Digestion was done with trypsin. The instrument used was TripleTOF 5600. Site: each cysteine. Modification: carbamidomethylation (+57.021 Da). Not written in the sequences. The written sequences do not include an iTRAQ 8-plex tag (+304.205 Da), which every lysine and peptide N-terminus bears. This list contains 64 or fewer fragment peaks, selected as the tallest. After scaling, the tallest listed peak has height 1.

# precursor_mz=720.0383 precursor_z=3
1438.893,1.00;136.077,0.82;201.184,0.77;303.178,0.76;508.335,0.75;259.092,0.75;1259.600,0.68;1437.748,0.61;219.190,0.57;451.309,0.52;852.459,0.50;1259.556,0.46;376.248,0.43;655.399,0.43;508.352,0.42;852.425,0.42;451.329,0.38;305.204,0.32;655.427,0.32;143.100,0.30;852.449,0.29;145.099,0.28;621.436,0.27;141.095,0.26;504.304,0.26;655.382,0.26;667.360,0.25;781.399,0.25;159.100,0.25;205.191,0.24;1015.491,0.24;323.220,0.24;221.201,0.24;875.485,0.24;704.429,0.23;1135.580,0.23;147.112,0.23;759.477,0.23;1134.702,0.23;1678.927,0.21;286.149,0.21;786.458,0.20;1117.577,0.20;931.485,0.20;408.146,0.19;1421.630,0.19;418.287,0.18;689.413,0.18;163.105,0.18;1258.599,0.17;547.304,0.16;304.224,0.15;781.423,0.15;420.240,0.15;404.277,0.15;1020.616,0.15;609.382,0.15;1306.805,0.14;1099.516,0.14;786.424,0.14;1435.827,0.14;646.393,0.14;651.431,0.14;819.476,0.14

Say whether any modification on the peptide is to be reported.
No modifications to list.

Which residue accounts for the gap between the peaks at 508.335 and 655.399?
A difference of 147.064 is observed; it matches phenylalanine (F), residue mass 147.068.

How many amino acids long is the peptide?
Residues: 13.

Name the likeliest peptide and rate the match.
AQYNAYEDLMFGK
Match probability: 99%

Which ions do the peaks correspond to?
[(508.335, "y2+"), (655.399, "y3+"), (786.458, "y4+"), (376.248, "b1+"), (504.304, "b2+"), (667.360, "b3+"), (781.423, "b4+"), (852.449, "b5+"), (1259.600, "b8+"), (136.077, "imm. Y")]

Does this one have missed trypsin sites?
Count: 0.